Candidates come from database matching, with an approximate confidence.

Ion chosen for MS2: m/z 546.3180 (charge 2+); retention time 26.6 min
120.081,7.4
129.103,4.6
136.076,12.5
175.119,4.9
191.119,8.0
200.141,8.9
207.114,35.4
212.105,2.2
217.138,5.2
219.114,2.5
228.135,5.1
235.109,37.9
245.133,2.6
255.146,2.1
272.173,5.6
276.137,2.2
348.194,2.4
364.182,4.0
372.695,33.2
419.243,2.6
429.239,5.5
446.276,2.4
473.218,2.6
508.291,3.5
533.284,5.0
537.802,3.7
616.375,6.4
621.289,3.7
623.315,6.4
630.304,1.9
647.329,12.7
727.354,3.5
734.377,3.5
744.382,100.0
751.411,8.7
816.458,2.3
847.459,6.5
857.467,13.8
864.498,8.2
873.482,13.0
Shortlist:
#1 NLLKDVSFR [90%]
Modifications: none
Formula: C49H82N14O14
Calculated monoisotopic mass: 1090.6135 Da
Mass error: +7.3 ppm
Explained intensity: 14%
Backbone bonds with an ion: 5 of 8
Specificity: one end was not made by the enzyme
Stretches of unproven order: N1-L2, V6-F8
Identified fragments: y1 +R 175.119 | y4 +VSF 508.291 | y5 +D 623.315 | y6 +K 751.411 | y7 +L 864.498 | b2 +NL 228.135 | a2 200.141 | parent-NH3 2+ 537.802 | F immonium 120.081

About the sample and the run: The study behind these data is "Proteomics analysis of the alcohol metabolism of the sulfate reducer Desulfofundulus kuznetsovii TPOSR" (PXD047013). The specimen is from Desulfofundulus sp. TPOSR. Protease for the digest: trypsin. The spectra come from Orbitrap Exploris 480, and fragmentation was by HCD.